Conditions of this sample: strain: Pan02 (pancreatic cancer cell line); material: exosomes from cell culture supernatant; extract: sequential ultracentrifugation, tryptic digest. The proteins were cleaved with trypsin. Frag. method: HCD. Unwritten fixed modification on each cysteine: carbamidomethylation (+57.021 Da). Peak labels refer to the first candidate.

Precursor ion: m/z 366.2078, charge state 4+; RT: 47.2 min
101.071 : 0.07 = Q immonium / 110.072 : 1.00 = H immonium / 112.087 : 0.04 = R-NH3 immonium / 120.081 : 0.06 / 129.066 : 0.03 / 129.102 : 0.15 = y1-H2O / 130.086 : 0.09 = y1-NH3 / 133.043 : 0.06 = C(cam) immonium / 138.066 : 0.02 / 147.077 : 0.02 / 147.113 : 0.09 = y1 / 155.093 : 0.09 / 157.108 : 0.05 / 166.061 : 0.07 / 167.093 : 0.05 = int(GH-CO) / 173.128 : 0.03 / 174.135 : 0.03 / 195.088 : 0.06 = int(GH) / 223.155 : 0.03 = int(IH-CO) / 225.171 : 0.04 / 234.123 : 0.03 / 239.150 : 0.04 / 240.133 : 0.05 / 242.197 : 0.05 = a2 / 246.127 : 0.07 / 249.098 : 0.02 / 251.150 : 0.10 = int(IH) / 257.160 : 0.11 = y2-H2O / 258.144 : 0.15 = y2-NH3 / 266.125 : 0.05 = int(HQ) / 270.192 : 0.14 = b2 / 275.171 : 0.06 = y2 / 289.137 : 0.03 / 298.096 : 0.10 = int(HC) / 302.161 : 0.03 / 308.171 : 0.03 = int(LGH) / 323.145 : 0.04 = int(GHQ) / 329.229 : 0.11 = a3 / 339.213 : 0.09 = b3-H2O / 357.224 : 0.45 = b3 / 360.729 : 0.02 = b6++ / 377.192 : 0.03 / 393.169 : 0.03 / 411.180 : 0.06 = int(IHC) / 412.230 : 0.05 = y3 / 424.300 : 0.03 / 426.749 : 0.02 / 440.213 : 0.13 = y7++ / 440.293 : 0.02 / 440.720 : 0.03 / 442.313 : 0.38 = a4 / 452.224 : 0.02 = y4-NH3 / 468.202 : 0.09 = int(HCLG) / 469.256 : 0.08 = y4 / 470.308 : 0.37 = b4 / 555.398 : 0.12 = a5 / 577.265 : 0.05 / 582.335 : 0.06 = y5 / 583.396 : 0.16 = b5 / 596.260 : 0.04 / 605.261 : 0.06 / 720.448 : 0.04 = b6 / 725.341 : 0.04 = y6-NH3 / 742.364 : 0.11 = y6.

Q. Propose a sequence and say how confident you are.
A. RLSIIHCLGHQK [99%]

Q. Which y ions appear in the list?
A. y1, y2, y3, y4, y5, y6 and y7.